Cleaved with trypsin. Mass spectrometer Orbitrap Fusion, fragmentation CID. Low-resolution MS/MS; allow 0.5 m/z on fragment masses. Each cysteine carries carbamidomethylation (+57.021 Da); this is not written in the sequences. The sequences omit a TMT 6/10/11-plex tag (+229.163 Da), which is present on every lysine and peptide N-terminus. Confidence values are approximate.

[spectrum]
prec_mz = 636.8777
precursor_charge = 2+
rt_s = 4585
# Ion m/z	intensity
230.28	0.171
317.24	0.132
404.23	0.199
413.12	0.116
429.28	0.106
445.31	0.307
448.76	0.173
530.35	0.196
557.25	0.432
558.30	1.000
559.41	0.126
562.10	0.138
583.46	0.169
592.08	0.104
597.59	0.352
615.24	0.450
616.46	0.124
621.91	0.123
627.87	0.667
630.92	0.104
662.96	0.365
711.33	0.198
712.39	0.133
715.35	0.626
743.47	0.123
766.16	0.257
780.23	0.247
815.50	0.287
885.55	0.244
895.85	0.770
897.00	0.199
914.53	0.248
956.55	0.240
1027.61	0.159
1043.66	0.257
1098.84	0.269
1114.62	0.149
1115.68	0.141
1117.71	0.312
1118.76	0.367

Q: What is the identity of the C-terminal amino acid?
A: Arginine, symbol R.

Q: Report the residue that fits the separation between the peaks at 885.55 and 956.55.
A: The distance between the peaks is 71.00, which fits the residue mass of alanine (A), 71.04.

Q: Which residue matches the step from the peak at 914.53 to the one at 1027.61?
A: The gap equals 113.08 and corresponds to leucine or isoleucine (L/I), which has a residue mass of 113.08.

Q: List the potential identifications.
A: SAGLPTSALAR
Estimated confidence: 99%

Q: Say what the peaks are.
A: b1 317.24, b3 445.31, a4 530.35, b4 558.30, b4 13C 559.41, precursor-H2O++ 627.87, y7 715.35, a7 815.50, y9 885.55, b8 914.53, y10 956.55, b9 1027.61

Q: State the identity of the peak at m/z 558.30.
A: The annotation at m/z 558.30 is b4, which stands for the first 4 residues (SAGL), charge 1+.

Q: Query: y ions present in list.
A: y7, y9 and y10.